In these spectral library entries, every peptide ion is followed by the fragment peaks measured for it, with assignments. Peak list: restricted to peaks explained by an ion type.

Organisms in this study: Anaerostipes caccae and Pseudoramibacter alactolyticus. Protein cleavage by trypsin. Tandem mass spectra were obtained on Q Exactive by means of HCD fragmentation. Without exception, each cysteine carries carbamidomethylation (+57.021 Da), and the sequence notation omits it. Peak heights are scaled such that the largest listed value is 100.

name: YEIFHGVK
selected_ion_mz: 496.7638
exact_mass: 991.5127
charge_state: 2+
moz: [72.081, 84.045, 84.081, 86.097, 102.055, 110.072, 120.081, 129.102, 130.086, 136.076, 147.113, 265.118, 285.134, 293.113, 303.202, 440.260, 587.331, 700.415]
abundance: [24, 10, 26, 100, 11, 14, 17, 27, 9, 88, 16, 27, 5, 20, 7, 11, 12, 18]
label: ["imm V", "imm E-H2O", "imm K-NH3", "imm L/I", "imm E", "imm H", "imm F", "y1-H2O", "y1-NH3", "imm Y", "y1", "a2", "internal-FH", "b2", "y3", "y4", "y5", "y6"]
Confidence: confident

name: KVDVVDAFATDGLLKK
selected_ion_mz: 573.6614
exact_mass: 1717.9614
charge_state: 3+
moz: [120.081, 129.102, 130.086, 147.112, 242.185, 275.208, 286.139, 388.292, 541.333, 558.395, 639.352, 656.363, 673.426, 727.401, 774.473, 845.509, 874.470, 945.501, 992.575, 1178.643]
abundance: [100, 55, 11, 18, 10, 15, 11, 10, 13, 21, 8, 34, 21, 60, 50, 38, 23, 10, 10, 11]
label: ["imm F", "y1-H2O", "y1-NH3", "y1", "internal-LK", "y2", "internal-VDA", "y3", "b5", "y5", "y12(2+)", "b6", "y6", "b7", "y7", "y8", "b8", "b9", "y9", "y11"]
Confidence: confident